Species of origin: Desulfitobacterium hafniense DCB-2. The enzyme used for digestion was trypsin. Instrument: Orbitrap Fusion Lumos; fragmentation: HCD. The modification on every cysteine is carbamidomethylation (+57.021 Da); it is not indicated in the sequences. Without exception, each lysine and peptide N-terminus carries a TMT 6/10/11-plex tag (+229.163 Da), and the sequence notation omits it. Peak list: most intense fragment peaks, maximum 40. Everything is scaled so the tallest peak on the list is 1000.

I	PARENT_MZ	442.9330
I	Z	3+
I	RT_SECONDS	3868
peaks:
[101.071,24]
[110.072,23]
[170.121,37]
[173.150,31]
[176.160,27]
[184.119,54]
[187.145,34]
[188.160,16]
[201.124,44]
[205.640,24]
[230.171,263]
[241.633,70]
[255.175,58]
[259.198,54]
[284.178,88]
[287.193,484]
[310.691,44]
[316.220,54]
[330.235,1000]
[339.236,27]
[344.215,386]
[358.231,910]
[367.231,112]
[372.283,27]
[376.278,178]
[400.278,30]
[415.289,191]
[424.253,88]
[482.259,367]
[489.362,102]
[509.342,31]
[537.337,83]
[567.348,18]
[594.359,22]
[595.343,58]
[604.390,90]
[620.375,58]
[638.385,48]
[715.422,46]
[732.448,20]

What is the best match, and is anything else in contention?
HDIQDLK
Confidence in the match: 0.85
Close rivals: HDLQDLK - 0.10
I/L variants: identical fragment masses.

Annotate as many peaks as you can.
101.071 (imm. Q), 110.072 (imm. H), 184.119 (b1^2), 230.171 (tag ion), 241.633 (b2^2), 339.236 (a1), 367.231 (b1), 376.278 (y1), 482.259 (b2), 489.362 (y2), 567.348 (a3), 595.343 (b3), 604.390 (y3), 715.422 (y4-17), 732.448 (y4)

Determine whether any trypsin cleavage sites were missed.
None present.